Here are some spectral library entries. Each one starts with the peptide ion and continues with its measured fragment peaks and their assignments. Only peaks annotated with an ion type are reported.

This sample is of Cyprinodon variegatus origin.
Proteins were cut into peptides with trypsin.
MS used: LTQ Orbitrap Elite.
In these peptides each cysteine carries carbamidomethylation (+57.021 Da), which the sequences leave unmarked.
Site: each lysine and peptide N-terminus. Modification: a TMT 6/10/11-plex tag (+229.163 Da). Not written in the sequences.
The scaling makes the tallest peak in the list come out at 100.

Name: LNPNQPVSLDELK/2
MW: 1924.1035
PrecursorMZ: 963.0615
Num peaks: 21
230.170 100 cleaved tag
315.260 23 a_1
326.147 3 internal NPN
340.161 11 internal PNQ
343.254 28 b_1
376.276 23 y_1
429.303 13 a_2
457.297 45 b_2
489.359 13 y_2
512.273 4 internal PVSLD
600.390 3 y_3-H2O
618.402 19 y_3
640.397 9 a_4
668.392 11 b_4
733.431 6 y_4
768.454 8 a_5
779.430 3 b_5-NH3
796.452 12 b_5
846.509 6 y_5
933.543 16 y_6
1129.671 21 y_8
Match probability: 99%

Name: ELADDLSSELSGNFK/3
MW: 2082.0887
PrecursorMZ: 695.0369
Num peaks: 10
230.171 29 cleaved tag
376.276 18 y_1
472.296 10 b_2
523.342 9 y_2
543.333 14 b_3
658.359 24 b_4
773.389 100 b_5
781.438 20 y_5
886.466 16 b_6
1042.521 16 b_8-H2O
Match probability: 99%

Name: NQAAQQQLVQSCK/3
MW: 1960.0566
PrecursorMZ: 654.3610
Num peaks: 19
101.070 26 imm(Q)
230.170 93 cleaved tag
344.214 16 b_1
367.196 9 y_4-H2O++
376.276 26 y_1
472.272 33 b_2
515.313 10 a_3
536.307 23 y_2
543.308 100 b_3
614.346 74 b_4
623.339 34 y_3
714.409 9 a_5
733.394 6 y_4-H2O
734.368 25 y_4-NH3
742.404 47 b_5
751.397 34 y_4
850.468 8 y_5
870.463 27 b_6
998.523 15 b_7
Match probability: 99%

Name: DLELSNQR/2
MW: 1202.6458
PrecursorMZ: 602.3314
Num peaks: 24
101.071 7 imm(Q)
102.055 6 imm(E)
112.087 6 imm(R-NH3)
158.093 14 y_1-NH3
175.119 37 y_1
230.170 100 cleaved tag
286.152 11 y_2-NH3
303.178 4 y_2
345.197 30 b_1
400.195 7 y_3-NH3
430.287 8 a_2
458.280 20 b_2
487.226 4 y_4-NH3
559.329 13 a_3
587.324 78 b_3
617.335 20 y_5
700.408 23 b_4
746.378 5 y_6
769.427 11 b_5-H2O
787.439 20 b_5
841.453 7 y_7-H2O
859.462 51 y_7
883.473 8 b_6-H2O
1203.648 72 parent
Match probability: 99%